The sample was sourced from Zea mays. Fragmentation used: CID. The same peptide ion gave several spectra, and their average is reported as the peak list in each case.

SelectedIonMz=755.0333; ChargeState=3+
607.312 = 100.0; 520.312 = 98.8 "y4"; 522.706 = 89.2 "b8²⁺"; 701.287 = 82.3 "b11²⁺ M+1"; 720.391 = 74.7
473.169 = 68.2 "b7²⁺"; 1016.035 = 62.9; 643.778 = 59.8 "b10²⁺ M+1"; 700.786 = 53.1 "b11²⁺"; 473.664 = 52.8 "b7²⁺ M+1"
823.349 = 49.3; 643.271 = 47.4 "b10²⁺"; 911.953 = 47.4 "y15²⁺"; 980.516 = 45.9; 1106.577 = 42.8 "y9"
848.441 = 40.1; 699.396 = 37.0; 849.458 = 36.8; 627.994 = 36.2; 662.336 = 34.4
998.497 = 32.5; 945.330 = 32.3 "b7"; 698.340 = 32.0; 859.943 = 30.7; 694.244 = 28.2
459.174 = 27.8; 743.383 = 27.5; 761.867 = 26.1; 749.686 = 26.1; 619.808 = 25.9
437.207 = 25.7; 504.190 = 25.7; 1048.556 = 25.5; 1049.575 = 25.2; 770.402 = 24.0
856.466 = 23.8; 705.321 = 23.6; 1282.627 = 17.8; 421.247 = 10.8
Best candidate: NYYHDN(+0.98)HVIQDMLVPLYK (possible); N(+0.98)YYHDNHVIQDMLVPLYK (possible)